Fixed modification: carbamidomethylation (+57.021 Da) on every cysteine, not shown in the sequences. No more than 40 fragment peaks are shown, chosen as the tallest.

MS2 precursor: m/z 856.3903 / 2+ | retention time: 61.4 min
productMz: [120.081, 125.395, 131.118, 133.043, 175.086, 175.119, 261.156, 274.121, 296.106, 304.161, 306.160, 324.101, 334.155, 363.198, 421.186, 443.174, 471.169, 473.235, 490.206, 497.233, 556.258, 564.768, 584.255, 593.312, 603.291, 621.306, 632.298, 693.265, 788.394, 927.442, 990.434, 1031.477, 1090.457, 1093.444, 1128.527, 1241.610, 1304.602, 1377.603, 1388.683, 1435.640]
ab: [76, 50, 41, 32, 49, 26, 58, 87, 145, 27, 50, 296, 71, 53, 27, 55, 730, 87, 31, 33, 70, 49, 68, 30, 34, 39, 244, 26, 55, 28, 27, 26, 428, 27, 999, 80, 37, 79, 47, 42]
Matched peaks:
  175.119 y1 +R
  363.198 y3 +ST
  632.298 y6 +PGD
  788.394 y8 +GV
  1031.477 y10 +NE
  1128.527 y11 +P
  564.768 y11^2
  1241.610 y12 +I
  621.306 y12^2
  1388.683 y13 +F
  324.101 b2 +CY
  471.169 b3 +F
  584.255 b4 +I
  556.258 y11-17^2
  133.043 a1
  296.106 a2
  443.174 a3
  497.233 internal PNEGV
  120.081 immonium F
Candidate: CYFIPNEGVPGDSTR, near certain, 99%
Modified residues: only the fixed ones
Precursor mass error: -0.7 ppm
Explained intensity: 70%
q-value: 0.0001
Organism: Homo sapiens
Precursor neutral mass: 1710.766 Da
Termini: one end was not made by the enzyme
Stretches of unproven order: C1-Y2, N6-E7, G8-V9, P10-D12, S13-T14

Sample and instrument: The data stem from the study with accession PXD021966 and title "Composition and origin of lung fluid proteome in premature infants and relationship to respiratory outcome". Sample organism: Homo sapiens. The sample: material: tracheal aspirate; clinical group: intubated premature infant with lung injury. Digestion: trypsin. Spectra from Q Exactive, fragmentation method HCD.